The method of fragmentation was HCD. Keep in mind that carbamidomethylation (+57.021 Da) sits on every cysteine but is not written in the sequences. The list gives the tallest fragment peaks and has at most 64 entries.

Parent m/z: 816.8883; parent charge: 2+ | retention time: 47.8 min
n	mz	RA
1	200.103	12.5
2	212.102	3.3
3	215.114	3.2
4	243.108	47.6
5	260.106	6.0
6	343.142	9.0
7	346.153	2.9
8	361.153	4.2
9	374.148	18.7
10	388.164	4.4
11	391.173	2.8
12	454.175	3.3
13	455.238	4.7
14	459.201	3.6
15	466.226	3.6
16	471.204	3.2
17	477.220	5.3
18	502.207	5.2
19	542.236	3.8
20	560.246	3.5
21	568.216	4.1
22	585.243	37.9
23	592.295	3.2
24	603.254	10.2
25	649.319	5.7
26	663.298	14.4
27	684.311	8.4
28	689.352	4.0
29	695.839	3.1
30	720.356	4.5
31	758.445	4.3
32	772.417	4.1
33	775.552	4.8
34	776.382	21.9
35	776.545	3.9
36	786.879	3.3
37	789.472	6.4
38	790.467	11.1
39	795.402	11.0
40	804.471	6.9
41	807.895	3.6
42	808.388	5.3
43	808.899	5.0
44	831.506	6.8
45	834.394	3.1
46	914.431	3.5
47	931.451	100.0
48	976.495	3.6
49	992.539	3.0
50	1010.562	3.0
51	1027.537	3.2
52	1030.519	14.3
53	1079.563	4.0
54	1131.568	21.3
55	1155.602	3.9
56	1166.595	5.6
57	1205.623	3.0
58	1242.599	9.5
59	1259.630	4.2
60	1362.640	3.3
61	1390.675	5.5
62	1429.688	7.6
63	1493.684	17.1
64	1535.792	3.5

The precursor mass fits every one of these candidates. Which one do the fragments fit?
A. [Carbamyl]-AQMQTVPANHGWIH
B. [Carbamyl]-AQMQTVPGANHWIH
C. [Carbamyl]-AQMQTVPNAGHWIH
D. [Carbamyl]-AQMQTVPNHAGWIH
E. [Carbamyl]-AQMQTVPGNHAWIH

Candidate C.

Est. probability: 99%
Interpreted peaks:
931.451,y8
243.108,b2
585.243,b5-H2O
1131.568,y10
374.148,b3
663.298,int(PNAGHW)
1030.519,y9
603.254,b5
1242.599,y11-NH3
343.142,int(MQT-H2O)
684.311,b6-H2O
260.106,int(QM)
649.319,y5
1390.675,y12
477.220,int(PNAGH)
502.207,b4
455.238,y3
720.356,y6
388.164,int(QMQ)
1259.630,y11
361.153,int(MQT)
466.226,y8++
914.431,y8-NH3
212.102,int(PN)
592.295,y4
215.114,a2
834.394,y7
695.839,y12++
346.153,a3